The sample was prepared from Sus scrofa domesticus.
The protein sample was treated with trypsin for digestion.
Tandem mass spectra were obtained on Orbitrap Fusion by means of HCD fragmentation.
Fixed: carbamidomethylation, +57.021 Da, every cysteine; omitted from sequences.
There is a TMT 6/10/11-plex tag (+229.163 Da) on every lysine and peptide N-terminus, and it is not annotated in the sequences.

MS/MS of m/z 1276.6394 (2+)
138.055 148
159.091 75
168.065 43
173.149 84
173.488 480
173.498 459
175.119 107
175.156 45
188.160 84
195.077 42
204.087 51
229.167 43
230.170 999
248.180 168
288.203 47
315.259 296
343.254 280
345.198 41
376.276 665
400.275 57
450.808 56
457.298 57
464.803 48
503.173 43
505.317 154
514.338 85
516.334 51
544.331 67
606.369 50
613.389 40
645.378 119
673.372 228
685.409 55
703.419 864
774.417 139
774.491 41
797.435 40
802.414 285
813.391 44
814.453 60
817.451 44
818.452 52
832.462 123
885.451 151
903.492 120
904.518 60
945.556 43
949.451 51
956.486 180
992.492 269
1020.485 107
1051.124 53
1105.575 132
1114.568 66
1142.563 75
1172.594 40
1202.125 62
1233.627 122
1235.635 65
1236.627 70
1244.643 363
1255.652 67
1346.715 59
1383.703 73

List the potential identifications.
IGGSEEM[Oxidation]AWLQICEPTEK
Confidence: confident
Competing matches: none in contention

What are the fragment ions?
immonium W = 159.091; cleaved tag = 230.170; a1 = 315.259; b1 = 343.254; y1 = 376.276; b2 = 400.275; b3 = 457.298; y2 = 505.317; a4 = 516.334; b4 = 544.331; y3 = 606.369; a5 = 645.378; b5 = 673.372; y4-H2O = 685.409; y4 = 703.419; a6 = 774.417; b6 = 802.414; y5-H2O = 814.453; y5 = 832.462; b7-CH4SO = 885.451; b7 = 949.451; b8-CH4SO = 956.486; y6 = 992.492; b8 = 1020.485; y7 = 1105.575; b9-CH4SO = 1142.563; y8 = 1233.627; p-CH4SO^2 = 1244.643; b10-CH4SO = 1255.652; y9 = 1346.715; b11-CH4SO = 1383.703

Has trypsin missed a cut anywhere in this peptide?
No site was missed.

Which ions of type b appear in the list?
b1, b2, b3, b4, b5, b6, b7 and b8.

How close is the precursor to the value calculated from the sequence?
The theoretical m/z is 1276.6425, which gives an error of -2.4 ppm.